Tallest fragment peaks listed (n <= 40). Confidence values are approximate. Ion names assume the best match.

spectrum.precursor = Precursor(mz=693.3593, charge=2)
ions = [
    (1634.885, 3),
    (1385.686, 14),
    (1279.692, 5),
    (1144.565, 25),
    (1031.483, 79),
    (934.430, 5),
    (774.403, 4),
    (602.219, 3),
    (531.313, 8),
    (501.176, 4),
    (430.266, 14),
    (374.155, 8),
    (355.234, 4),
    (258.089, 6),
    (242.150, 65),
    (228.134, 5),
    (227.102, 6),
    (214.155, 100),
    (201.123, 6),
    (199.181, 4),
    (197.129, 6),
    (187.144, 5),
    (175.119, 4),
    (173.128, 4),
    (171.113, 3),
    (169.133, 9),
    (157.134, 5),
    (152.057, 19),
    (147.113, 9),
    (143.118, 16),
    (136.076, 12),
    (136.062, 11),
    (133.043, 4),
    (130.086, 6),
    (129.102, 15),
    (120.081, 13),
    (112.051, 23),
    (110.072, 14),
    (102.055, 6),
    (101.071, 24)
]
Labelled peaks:
y1 +K: 147.113
y4 +PSV: 430.266
y5 +T: 531.313
y7 +QD: 774.403
y8 +C(cam): 934.430
y9 +P: 1031.483
y10 +L: 1144.565
b2 +(cam)-AI: 242.150
b3 +L: 355.234
y1-H2O: 129.102
y1-NH3: 130.086
a1: 101.071
a2: 214.155
internal PC(cam): 258.089
internal PC(cam)QD: 501.176
immonium C(cam): 133.043
Matches: {"(cam)-AILPC(cam)QDTPSVK": "65%"}

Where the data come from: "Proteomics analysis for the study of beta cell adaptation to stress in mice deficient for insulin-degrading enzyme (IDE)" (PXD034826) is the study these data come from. The origin of the sample is Mus musculus. Peptides were produced with trypsin as the protease. The mass spectrometer was timsTOF. Peaks come from MaxQuant's processed lists, in which most multiply charged fragments are given as 1+.